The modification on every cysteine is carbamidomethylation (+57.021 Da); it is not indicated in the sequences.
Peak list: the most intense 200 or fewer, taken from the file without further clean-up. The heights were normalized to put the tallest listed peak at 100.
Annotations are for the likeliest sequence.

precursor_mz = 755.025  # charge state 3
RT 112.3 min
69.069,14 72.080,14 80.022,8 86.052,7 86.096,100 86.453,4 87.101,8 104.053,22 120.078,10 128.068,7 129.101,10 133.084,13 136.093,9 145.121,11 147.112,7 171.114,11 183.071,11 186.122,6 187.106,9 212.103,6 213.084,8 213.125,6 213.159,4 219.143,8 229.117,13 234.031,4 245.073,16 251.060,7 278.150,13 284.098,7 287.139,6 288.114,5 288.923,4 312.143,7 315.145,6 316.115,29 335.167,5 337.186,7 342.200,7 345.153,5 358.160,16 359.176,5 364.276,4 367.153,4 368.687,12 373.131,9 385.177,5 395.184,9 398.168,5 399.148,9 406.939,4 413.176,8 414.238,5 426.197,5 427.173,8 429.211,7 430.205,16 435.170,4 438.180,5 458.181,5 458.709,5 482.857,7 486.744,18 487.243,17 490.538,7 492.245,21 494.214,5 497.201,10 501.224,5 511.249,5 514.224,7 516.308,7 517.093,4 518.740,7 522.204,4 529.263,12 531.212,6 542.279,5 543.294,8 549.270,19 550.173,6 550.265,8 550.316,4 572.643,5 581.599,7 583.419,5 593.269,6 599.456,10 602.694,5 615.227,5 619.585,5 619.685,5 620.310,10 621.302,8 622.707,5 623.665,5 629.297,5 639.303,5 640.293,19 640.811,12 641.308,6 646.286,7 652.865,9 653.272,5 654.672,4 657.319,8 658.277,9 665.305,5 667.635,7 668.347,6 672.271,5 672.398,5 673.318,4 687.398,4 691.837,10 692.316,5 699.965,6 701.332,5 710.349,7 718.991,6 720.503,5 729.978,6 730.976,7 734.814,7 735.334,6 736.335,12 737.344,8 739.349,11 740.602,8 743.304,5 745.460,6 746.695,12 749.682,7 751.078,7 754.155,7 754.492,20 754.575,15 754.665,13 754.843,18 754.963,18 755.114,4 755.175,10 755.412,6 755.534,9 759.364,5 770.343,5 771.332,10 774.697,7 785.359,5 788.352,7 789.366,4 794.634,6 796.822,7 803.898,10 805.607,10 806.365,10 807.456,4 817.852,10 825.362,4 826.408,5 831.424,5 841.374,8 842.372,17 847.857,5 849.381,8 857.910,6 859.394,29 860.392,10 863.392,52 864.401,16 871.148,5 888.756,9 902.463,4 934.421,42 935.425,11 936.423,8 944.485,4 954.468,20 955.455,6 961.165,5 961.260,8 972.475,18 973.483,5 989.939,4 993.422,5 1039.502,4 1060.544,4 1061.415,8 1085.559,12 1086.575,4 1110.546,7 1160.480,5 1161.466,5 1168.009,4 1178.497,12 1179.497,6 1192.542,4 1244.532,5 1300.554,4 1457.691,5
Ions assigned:
| m/z | ion |
|---|---|
| 147.11 | y1 |
| 278.15 | y2 |
| 492.25 | y4 |
| 549.27 | y5 |
| 620.31 | y6 |
| 735.33 | y7 |
| 806.37 | y8 |
| 863.39 | y9 |
| 934.42 | y10 |
| 1178.50 | y12 |
| 646.29 | y13^2 |
| 657.32 | b6 |
| 788.35 | b7 |
| 859.39 | b8 |
| 972.48 | b9 |
| 1085.56 | b10 |
| 1457.69 | b14 |
| 129.10 | y1-H2O |
| 458.71 | y10-H2O^2 |
| 1160.48 | y12-H2O |
| 1161.47 | y12-NH3 |
| 426.20 | b4-H2O |
| 427.17 | b4-NH3 |
| 639.30 | b6-H2O |
| 640.29 | b6-NH3 |
| 770.34 | b7-H2O |
| 771.33 | b7-NH3 |
| 841.37 | b8-H2O |
| 842.37 | b8-NH3 |
| 954.47 | b9-H2O |
| 955.46 | b9-NH3 |
| 944.49 | a9 |
| 229.12 | internal-LD |
| 342.20 | internal-ILD |
| 358.16 | internal-LDE |
| 373.13 | internal-DEAG |
| 72.08 | V immonium |
| 86.10 | L/I immonium |
| 104.05 | M immonium |
| 860.39 | b8 iso1 |
| 864.40 | y9 iso1 |
| 935.43 | y10 iso1 |
| 936.42 | y10 iso2 |
| 973.48 | b9 iso1 |
| 1179.50 | y12 iso1 |
Top candidate: QSLDNVMAILDEAGADAGDVMK - confident, 99%
Molecular formula: C93H155N25O36S2
Calculated monoisotopic mass: 2262.0508 Da
Backbone bonds with an ion: 14 of 21
Source protein: Endoribonuclease L-PSP (tdcF, I3R1Q1)
Position in protein: 53-74
Measured neutral mass: 2262.053 Da

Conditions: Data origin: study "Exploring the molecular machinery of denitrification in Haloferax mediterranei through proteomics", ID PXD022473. The origin of the sample is Haloferax mediterranei ATCC 33500. Conditions of this sample: strain: R-4 (ATCC 33500); material: membrane fraction (detergent micelles); genotype: wild type; treatment: anaerobic with 50 mM nitrate (denitrifying); time: 6 days anaerobic incubation; medium: 20% salt water with 0.5% yeast extract; extract: Triton X-100 solubilised membrane proteins; method: reversed-phase peptide LC, positive ESI QTOF, Auto MS/MS. Peptides were generated by digestion with trypsin. Note that fragmentation was by CID.